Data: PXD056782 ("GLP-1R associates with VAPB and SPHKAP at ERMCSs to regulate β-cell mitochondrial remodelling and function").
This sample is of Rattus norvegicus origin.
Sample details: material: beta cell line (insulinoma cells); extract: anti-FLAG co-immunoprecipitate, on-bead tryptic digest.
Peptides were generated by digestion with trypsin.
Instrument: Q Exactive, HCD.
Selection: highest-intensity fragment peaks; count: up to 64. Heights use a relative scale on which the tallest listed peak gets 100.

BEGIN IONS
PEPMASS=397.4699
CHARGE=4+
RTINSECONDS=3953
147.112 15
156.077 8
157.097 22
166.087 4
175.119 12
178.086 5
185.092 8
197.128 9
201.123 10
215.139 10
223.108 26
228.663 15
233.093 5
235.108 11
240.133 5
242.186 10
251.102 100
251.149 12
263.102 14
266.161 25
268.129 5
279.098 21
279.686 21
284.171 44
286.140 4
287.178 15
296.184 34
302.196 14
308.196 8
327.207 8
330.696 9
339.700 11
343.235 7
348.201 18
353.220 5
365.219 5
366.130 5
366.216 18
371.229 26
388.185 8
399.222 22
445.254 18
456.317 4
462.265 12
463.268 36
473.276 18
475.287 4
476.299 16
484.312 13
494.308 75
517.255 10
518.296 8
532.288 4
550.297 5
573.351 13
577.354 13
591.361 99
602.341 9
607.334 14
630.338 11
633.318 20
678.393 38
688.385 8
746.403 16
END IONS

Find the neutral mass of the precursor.
1585.850 Da, i.e. (m/z − 1.00728) × 4.

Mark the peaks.
y1 +K = 147.112, y2 +H = 284.171, y4 +PL = 494.308, y5 +P = 591.361, y5++ = 296.184, y6 +S = 678.393, y6++ = 339.700, b2 +LK = 242.186, b3 +E = 371.229, b4 +L = 484.312, b6 +FD = 746.403, y2-H2O = 266.161, y4-H2O = 476.299, y6-H2O++ = 330.696, b3-H2O = 353.220, a3 = 343.235, a4 = 456.317, internal PPL = 308.196, internal PLH = 348.201, internal DYS = 366.130, internal PPLH = 445.254, internal KELF = 518.296

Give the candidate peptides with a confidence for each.
  LKELFDYSPPLHK: 99%

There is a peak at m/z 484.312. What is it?
m/z 484.312 is b4: the first 4 residues (LKEL), charge 1+.

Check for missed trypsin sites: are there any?
1 skipped, after K2.

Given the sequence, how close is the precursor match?
The calculated m/z is 397.4699, so the error is 0.0 ppm.

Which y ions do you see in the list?
y1, y2, y4, y5 and y6.